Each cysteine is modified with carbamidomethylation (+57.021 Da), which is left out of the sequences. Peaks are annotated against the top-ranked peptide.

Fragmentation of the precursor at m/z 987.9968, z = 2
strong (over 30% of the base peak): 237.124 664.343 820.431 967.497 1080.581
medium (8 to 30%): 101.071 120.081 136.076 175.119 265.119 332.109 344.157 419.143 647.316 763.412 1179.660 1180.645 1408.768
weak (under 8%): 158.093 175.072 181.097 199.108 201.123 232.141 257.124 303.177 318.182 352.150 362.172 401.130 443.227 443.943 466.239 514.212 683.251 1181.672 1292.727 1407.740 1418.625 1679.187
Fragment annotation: 120.081 (F immonium) | 136.076 (Y immonium) | 158.093 (y1-NH3) | 175.072 (int. SS) | 175.119 (y1) | 181.097 (int. PT-H2O) | 199.108 (int. PT) | 232.141 (y2) | 237.124 (a2) | 265.119 (b2) | 303.177 (y3) | 318.182 (int. IFG) | 332.109 (int. SED) | 352.150 (b3) | 362.172 (int. PTY) | 419.143 (int. SSED) | 466.239 (y4) | 647.316 (y6-NH3) | 664.343 (y6) | 683.251 (b6) | 763.412 (y7) | 820.431 (y8) | 967.497 (y9) | 1080.581 (y10) | 1179.660 (y11) | 1292.727 (y12) | 1407.740 (y13)
What it could be:
#1 TYSSEDLVIFGVPTYAGR (secure, 99%)
Chemical formula: C90H135N21O29; Monoisotopic mass: 1973.9735 Da; Precursor mass error: +2.8 ppm; Intensity explained: 86%; Bonds covered: 14 of 17; Protein: Ferredoxin (HMPREF9195_00254, A0AA87NU58); Residues: 53-70; Residues whose order the peaks leave open: T1-Y2, S4-E5, P13-T14

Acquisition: Sample conditions: material: cell pellet. The protease used was trypsin. MS/MS acquired on Q Exactive.